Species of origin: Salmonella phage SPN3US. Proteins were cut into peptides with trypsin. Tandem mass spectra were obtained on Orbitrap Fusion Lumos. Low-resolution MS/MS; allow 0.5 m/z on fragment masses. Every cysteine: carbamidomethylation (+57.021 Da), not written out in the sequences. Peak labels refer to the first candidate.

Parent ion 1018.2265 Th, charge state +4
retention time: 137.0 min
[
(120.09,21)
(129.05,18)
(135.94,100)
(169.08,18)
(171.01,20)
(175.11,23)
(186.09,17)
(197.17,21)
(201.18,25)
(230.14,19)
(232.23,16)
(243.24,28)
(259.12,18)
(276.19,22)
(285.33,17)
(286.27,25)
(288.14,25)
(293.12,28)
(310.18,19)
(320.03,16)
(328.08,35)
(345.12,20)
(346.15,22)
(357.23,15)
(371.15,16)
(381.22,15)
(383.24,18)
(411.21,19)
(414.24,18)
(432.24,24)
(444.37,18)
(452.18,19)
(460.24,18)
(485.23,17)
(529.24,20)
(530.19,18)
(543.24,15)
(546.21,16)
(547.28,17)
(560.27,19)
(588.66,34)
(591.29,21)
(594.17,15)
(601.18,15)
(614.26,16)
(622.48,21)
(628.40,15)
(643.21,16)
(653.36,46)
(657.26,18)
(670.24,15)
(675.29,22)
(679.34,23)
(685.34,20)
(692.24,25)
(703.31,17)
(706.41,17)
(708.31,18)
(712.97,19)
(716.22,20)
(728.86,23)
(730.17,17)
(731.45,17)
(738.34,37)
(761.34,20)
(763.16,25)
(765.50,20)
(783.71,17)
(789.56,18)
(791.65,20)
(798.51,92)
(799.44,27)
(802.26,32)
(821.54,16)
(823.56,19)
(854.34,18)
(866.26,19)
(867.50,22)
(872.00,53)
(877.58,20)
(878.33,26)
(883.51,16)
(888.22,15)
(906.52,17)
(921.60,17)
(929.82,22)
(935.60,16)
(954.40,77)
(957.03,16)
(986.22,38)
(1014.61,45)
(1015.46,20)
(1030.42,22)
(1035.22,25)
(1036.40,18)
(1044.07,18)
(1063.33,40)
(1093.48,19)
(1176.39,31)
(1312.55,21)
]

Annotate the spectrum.
| m/z | ion |
|---|---|
| 175.11 | y1 +R |
| 345.12 | y3 +IG |
| 432.24 | y4 +S |
| 546.21 | y5 +N |
| 1030.42 | y9 |
| 628.40 | y11++ +PQ |
| 1312.55 | y12 +G |
| 798.51 | y15++ +PSV |
| 872.00 | y16++ +F |
| 986.22 | y18++ +LD |
| 1014.61 | y19++ +G |
| 1093.48 | y21++ +SA |
| 169.08 | b2 +AP |
| 591.29 | b5 +M[Oxidation]M[Oxidation]Q |
| 692.24 | b6 +T |
| 878.33 | b8 +AD |
| 1063.33 | b10 +GQ |
| 1176.39 | b11 +I |
| 653.36 | b12++ +E |
| 414.24 | y4-H2O |
| 529.24 | y5-NH3 |
| 288.14 | a3 |
| 232.23 | y2 or b4++ |
| 120.09 | imm F |
| 135.94 | imm Y |

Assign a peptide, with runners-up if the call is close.
APM[Oxidation]M[Oxidation]QTADGQIEESYSISAGLDFPSVGPQHAYLNSIGR, almost certain, 98%

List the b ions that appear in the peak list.
b2, b5, b6, b8, b10, b11 and b12.

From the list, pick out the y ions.
y1, y3, y4, y5, y9, y11, y12, y15, y16, y18, y19 and y21.